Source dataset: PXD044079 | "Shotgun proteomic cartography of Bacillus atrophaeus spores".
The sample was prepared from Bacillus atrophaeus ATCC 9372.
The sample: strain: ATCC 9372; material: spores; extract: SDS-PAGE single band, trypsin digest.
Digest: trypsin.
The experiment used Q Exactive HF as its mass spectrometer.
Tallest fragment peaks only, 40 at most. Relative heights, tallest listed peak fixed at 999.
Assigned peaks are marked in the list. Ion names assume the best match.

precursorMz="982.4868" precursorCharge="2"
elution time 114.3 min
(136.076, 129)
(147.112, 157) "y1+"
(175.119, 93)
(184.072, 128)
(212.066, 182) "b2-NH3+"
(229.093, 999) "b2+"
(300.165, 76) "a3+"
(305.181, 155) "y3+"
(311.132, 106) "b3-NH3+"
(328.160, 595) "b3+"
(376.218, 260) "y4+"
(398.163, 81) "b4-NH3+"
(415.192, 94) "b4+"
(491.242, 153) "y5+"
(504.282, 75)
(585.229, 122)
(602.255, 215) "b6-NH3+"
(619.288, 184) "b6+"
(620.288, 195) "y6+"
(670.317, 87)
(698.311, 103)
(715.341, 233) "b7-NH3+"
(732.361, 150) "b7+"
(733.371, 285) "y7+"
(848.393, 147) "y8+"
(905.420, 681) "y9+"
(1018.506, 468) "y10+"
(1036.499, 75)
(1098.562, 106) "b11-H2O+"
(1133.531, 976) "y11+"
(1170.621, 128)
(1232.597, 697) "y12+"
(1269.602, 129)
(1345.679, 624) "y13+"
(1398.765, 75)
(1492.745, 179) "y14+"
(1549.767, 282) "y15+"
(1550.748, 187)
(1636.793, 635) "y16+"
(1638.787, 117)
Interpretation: NNVSGFLVDIGDIEDASAK [very high]
Chemical formula: C84H134N22O32
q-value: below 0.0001
From protein: N-acetyl-alpha-D-glucosaminyl L-malate synthase BshA (BATR1942_09095, A0ABM5LXX0)
Taxon: Bacillus atrophaeus
Order not shown by the fragments: S17-A18